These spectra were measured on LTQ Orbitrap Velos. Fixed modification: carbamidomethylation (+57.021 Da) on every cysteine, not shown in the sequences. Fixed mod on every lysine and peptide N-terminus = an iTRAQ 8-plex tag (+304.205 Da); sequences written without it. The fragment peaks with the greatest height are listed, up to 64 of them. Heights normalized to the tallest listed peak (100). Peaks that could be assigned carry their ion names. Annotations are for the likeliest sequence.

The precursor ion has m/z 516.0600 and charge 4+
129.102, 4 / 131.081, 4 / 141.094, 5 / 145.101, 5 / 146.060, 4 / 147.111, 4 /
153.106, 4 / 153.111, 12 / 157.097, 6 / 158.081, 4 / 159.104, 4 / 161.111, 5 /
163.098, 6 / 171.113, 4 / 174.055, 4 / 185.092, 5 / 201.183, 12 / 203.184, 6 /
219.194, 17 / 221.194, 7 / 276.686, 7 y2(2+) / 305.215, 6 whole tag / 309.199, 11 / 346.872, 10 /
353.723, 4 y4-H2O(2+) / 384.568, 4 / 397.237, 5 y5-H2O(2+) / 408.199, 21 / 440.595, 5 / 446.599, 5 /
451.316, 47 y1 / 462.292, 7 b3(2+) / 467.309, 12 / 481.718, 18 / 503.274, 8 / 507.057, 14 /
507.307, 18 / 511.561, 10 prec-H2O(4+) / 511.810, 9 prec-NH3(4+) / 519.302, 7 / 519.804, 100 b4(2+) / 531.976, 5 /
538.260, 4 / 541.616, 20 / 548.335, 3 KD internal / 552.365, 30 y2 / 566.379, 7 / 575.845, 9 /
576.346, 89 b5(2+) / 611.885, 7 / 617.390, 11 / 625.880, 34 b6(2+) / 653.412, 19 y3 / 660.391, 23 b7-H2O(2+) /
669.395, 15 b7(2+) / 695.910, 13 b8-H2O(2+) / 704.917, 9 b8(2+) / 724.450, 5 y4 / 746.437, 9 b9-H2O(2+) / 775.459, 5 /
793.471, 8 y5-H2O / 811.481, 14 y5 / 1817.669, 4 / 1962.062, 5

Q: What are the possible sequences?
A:
- AKDDLVSATTK	near certain

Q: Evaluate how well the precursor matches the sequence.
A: The expected m/z is 516.0634, making the error -6.6 ppm.